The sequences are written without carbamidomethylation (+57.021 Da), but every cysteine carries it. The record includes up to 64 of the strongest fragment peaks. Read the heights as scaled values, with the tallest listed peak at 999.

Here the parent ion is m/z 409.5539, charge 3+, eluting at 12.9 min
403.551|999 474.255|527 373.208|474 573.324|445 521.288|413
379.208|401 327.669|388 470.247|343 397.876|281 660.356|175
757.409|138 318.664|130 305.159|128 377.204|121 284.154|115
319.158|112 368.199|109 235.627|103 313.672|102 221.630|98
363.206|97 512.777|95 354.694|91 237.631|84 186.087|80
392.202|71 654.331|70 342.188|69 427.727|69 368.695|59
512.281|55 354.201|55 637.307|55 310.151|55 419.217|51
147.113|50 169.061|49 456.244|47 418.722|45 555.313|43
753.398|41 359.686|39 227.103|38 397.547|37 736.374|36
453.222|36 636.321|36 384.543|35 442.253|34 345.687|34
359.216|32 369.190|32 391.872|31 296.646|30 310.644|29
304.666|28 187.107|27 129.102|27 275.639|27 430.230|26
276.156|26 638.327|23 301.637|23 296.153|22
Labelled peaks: 403.551 parent-18^3 | 474.255 y_4 | 373.208 y_3 | 573.324 y_5 | 521.288 y_9^2 | 379.208 y_7^2 | 327.669 b_6^2 | 470.247 b_4 | 660.356 y_6 | 757.409 y_7 | 318.664 b_6-18^2 | 377.204 b_7^2 | 284.154 b_5^2 | 319.158 b_6-17^2 | 368.199 b_7-18^2 | 235.627 b_4^2 | 512.777 y_9-17^2 | 237.631 y_4^2 | 186.087 b_2 | 654.331 b_6 | 342.188 b_3 | 427.727 b_8^2 | 512.281 y_9-18^2 | 637.307 b_6-17 | 419.217 b_8-17^2 | 147.113 y_1 | 169.061 b_2-17 | 456.244 y_4-18 | 418.722 b_8-18^2 | 555.313 y_5-18 | 753.398 b_7 | 227.103 int PE | 736.374 b_7-17 | 453.222 b_4-17 | 636.321 b_6-18 | 442.253 a_4 | 187.107 y_3^2 | 129.102 y_1-18 | 275.639 b_5-17^2 | 276.156 y_2
Interpretation: GQRQPSVTPEK
Certainty: 0.99
Competing matches: none close
Calculated mass: 1225.6415 Da; Precursor error: -1.3 ppm; Measured neutral mass: 1225.640 Da

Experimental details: Recorded for this sample: run type: standard. Which fragmentation method? HCD. These are synthetic peptides, not a digest.